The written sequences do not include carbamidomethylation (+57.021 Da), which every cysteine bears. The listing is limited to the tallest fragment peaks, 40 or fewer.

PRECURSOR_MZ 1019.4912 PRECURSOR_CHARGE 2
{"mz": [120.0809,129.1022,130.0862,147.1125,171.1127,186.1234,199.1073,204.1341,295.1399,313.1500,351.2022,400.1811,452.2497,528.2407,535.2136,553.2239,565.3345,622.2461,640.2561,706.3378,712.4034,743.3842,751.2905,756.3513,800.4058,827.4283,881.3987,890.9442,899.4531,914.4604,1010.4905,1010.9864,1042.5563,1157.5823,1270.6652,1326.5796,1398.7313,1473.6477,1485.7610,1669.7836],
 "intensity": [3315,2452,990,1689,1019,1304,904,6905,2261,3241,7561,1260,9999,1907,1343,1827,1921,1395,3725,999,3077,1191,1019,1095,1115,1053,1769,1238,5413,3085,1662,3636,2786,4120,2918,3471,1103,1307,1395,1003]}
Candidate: [-17.0265]-QEPTNSQIDKSDFITFGK 99%
Modified residues: cyclisation to pyroglutamate on the N-terminus | Precursor mass error: -0.6 ppm | Bonds covered: 15 of 17
Annotation: y1 +K (147.1125) | y2 +G (204.1341) | y3 +F (351.2022) | y4 +T (452.2497) | y5 +I (565.3345) | y6 +F (712.4034) | y7 +D (827.4283) | y8 +S (914.4604) | y9 +K (1042.5563) | y10 +D (1157.5823) | y11 +I (1270.6652) | y12 +Q (1398.7313) | y13 +S (1485.7610) | y13^2+ (743.3842) | y14^2+ +N (800.4058) | y16^2+ +PT (899.4531) | b5 (553.2239) | b6 +S (640.2561) | b8 +QI (881.3987) | b12 (1326.5796) | b13 +F (1473.6477) | y1-H2O (129.1022) | y1-NH3 (130.0862) | y2-H2O (186.1234) | y16-NH3^2+ (890.9442) | b5-H2O (535.2136) | b6-H2O (622.2461) | b7-NH3 (751.2905) | precursor-H2O^2+ (1010.4905) | precursor-NH3^2+ (1010.9864) | PT-CO internal (171.1127) | PT internal (199.1073) | PTN-H2O internal (295.1399) | PTN internal (313.1500) | PTNS internal (400.1811) | PTNSQ internal (528.2407) | imm. F (120.0809)

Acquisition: Species: Homo sapiens. The enzyme used for digestion was trypsin. Ion dissociation was performed by HCD.